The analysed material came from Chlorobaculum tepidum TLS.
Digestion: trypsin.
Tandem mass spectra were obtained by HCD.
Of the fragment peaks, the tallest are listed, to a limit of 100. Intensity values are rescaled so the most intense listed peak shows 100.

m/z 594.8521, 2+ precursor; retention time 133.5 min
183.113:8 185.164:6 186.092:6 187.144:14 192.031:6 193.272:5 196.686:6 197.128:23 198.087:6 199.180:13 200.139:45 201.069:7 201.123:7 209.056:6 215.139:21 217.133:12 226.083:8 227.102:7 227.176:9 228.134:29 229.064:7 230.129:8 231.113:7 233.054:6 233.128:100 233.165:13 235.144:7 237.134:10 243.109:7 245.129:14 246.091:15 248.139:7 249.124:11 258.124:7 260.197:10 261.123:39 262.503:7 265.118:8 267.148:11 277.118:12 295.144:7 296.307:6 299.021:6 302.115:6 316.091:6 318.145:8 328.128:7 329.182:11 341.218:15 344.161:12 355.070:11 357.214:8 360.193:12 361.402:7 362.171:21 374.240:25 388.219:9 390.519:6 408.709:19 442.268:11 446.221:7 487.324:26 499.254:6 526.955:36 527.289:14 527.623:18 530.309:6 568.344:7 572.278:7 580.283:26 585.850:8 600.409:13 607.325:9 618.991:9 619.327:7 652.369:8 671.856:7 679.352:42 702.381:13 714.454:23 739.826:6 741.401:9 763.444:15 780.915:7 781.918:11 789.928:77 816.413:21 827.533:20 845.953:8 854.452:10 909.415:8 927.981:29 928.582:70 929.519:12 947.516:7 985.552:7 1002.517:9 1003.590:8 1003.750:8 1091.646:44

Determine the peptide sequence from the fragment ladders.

Precursor at m/z 594.8521 and 2+, hence neutral mass 1187.690 Da.

y series, C-terminal end first, starting from the mass of water plus a proton (19.018):
y2 260.197: +241.179 = a gap (could be K + L/I, in either order)
y3 374.240: +114.043 = N
y4 487.324: +113.084 = L/I
y5 600.409: +113.085 = L/I
y6 714.454: +114.045 = N
y7 827.533: +113.079 = L/I
y8 928.582: +101.049 = T
y9 1091.646: +163.064 = Y
Delta (MH+ - last y): 97.05 = P

In the b series, reading runs from the N-terminus and begins at a proton (1.007):
b2 261.123: +260.116 = a gap (could be L/I + M(+15.99), or P + Y, in either order)
b3 362.171: +101.048 = T
b ion 702.381: +340.210 = a gap (residues unknown)

The steps fix PYTLNLLN[241.179], where a mass stands for residues that they leave open. L = Leu or Ile.

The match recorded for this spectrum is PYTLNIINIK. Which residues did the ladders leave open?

241.179: IK, 241.179 by calculation
The peptide's calculated mass is 1187.691 Da.

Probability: 0.99
Annotation: y2 (260.197) | y3 (374.240) | y4 (487.324) | y5 (600.409) | y6 (714.454) | y7 (827.533) | y8 (928.582) | y9 (1091.646) | b2 (261.123) | b3 (362.171) | b6 (702.381) | y3-NH3 (357.214) | b3-H2O (344.161) | a2 (233.128) | parent-H2O++ (585.850) | int TLN (329.182) | int LNI (341.218) | int TLNI (442.268)